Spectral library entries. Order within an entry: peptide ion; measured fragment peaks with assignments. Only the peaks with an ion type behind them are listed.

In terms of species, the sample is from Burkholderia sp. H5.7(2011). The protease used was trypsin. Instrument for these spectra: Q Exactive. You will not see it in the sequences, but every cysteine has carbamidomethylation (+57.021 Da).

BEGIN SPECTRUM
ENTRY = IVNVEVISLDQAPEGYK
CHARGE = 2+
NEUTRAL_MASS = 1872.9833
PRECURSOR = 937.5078
#m/z, интенсивность, отнесение
129.103, 6, y1-H2O
136.076, 6, imm. Y
147.113, 7, y1
185.165, 21, a2
186.124, 23, int. VN-CO
213.160, 25, b2
214.119, 29, int. VN
229.119, 9, int. VE
313.187, 5, int. VNV
327.203, 64, b3
342.203, 6, int. EVI
343.162, 25, int. NVE
367.198, 14, y3
398.277, 17, a4
426.271, 19, b4
442.230, 31, int. VNVE
447.187, 5, int. PEGY
527.322, 6, a5
538.290, 8, b5-NH3
555.315, 32, b5
593.294, 100, y5
637.357, 9, b6-NH3
654.384, 24, b6
664.329, 23, y6
775.362, 11, y7-NH3
792.392, 18, y7
907.417, 33, y8
1020.500, 18, y9
1107.535, 73, y10
1220.618, 59, y11
1319.686, 28, y12
1448.729, 26, y13
1547.792, 7, y14
END SPECTRUM
Confidence: 99%

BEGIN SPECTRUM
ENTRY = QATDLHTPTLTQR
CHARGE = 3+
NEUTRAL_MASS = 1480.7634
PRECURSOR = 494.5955
#m/z, интенсивность, отнесение
110.072, 53, imm. H
172.108, 10, a2
175.119, 41, y1
251.150, 16, int. LH
324.658, 23, b6-H2O++
358.208, 18, y6++
398.166, 22, b4-H2O
404.224, 39, y3
468.256, 20, y8-H2O++
511.252, 21, b5-H2O
517.310, 27, y4
524.800, 15, y9-H2O++
618.357, 24, y5
632.840, 18, y11-H2O++
668.358, 12, y12-H2O++
715.410, 100, y6
816.456, 28, y7
END SPECTRUM
Confidence: 99%